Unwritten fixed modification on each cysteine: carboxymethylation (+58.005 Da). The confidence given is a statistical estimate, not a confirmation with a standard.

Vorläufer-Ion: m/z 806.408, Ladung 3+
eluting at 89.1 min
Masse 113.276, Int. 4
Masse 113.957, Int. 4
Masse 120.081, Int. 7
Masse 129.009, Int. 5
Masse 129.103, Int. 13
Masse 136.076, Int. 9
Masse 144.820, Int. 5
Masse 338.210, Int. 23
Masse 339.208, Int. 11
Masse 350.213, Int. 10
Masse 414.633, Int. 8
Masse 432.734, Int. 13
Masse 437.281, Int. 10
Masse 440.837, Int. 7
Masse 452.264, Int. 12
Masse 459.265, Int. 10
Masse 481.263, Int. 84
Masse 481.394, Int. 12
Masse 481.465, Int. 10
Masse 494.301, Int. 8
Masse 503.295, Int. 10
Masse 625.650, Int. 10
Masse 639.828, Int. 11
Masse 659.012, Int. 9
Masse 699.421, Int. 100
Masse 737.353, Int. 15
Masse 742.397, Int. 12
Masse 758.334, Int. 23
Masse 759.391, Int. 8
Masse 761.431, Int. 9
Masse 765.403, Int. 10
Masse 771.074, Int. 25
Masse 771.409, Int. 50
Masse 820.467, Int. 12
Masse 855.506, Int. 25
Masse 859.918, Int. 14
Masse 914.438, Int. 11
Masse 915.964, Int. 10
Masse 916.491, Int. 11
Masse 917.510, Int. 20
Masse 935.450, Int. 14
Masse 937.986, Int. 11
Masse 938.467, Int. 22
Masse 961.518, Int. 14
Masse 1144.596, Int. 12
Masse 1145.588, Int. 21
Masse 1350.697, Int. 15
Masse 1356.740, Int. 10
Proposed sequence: KSEYTQPTPIQCQGVPVALSGR (good, 90%)
PTMs: only the fixed ones
Molecular formula: C104H169N29O35S
Matched intensity: 29%
Bonds covered: 7 of 21
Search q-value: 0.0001
Protein match: ATP-dependent RNA helicase DDX42 (DDX42, Q86XP3)
Position in protein: 270-291
Species: Homo sapiens
Neutral mass: 2416.202 Da
Order not fixed by the main ion series: K1-Q6, P7-T8, P9-I10, C12-Q13, G14-V15, P16-V17, A18-R22
Peaks accounted for:
136.076  immonium Y
350.213  y7++
503.295  y5
699.421  y7
737.353  b6
855.506  y9
859.918  b15++
935.450  b8
1144.596  y11
1145.588  b10

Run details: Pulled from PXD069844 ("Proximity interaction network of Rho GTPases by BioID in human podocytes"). Taxonomy: Homo sapiens. Sample details: material: immortalized podocytes, streptavidin pulldown; treatment: BioID bait Cdc42; genotype: wild type. Digest: trypsin. The instrument was Orbitrap Fusion.